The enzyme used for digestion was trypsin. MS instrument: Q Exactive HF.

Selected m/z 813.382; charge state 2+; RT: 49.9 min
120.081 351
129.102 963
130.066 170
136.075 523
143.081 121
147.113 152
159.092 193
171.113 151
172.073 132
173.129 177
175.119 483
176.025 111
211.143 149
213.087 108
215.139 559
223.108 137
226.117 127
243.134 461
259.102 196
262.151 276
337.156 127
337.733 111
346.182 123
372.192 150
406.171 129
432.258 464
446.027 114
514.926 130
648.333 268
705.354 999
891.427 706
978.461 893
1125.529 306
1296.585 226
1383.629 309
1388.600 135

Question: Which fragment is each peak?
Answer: 120.081: imm(F); 159.092: imm(W); 171.113: int(GI); 172.073: int(GN); 175.119: y1; 215.139: a2; 243.134: b2; 259.102: int(SGN); 262.151: y2; 406.171: int(SGNF); 432.258: y4; 648.333: y6; 705.354: y7; 891.427: y8; 978.461: y9; 1125.529: y10; 1296.585: y12; 1383.629: y13

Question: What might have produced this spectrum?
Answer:
  LESGNFSWGSEGISR, firm, 99%